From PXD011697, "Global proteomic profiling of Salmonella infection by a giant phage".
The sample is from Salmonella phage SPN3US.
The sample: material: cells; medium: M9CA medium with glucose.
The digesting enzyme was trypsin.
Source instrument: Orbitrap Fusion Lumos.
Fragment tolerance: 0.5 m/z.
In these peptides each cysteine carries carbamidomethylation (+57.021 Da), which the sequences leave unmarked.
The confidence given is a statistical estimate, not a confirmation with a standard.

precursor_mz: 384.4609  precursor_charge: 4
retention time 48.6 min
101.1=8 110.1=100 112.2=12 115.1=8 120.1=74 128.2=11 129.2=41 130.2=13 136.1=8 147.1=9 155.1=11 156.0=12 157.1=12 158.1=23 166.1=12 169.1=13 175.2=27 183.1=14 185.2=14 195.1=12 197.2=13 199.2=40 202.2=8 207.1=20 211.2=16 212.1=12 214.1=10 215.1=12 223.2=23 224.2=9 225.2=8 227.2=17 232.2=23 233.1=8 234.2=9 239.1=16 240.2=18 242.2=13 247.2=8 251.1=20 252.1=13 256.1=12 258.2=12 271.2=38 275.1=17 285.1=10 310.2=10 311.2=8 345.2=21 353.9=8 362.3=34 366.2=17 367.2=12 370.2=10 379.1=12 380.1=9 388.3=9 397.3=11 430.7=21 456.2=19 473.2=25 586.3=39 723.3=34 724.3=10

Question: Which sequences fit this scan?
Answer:
- QQASFIHHIQIGR (99%)

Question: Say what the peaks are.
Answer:
- 110.1: imm H
- 120.1: imm F
- 129.2: b2(2+)
- 586.3: y5
- 723.3: y6
- 362.3: y6(2+)
- 175.2: y1
- 473.2: y4
- 232.2: y2
- 345.2: y3
- 430.7: y7(2+)
- 456.2: y4-NH3
- 239.1: b2-H2O
- 724.3: y6 iso1
- 214.1: y2-H2O
- 101.1: a1